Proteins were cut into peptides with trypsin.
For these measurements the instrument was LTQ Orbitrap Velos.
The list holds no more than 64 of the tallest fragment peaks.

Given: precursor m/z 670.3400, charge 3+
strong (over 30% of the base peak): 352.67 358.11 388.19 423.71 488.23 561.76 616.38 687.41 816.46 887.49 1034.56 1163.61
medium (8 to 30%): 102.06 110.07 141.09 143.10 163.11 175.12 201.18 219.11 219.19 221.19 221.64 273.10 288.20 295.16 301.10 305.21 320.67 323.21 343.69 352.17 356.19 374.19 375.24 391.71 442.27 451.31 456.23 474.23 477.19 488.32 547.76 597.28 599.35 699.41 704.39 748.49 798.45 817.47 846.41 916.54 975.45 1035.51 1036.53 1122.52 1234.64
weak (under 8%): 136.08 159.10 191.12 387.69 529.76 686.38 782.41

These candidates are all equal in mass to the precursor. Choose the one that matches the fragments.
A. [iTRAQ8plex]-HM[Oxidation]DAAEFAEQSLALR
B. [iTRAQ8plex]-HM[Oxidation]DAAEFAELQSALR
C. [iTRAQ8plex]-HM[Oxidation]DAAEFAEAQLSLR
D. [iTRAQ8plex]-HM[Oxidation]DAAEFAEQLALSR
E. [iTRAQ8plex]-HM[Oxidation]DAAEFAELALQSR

Pick C, [iTRAQ8plex]-HM[Oxidation]DAAEFAEAQLSLR.

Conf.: 99%
Ions assigned: 175.12 y(1)+, 288.20 y(2)+, 375.24 y(3)+, 488.32 y(4)+, 616.38 y(5)+, 687.41 y(6)+, 816.46 y(7)+, 887.49 y(8)+, 1034.56 y(9)+, 1163.61 y(10)+, 1234.64 y(11)+, 442.27 b(1)+, 221.64 b(1)++, 295.16 b(2)++, 352.67 b(3)++, 388.19 b(4)++, 846.41 b(5)+, 423.71 b(5)++, 975.45 b(6)+, 488.23 b(6)++, 1122.52 b(7)+, 561.76 b(7)++, 597.28 b(8)++, 599.35 y(5)-NH3+, 798.45 y(7)-H2O+, 782.41 b(5)-CH4SO+, 191.12 int(FA-CO), 219.11 int(FA), 102.06 Imm-E, 110.07 Imm-H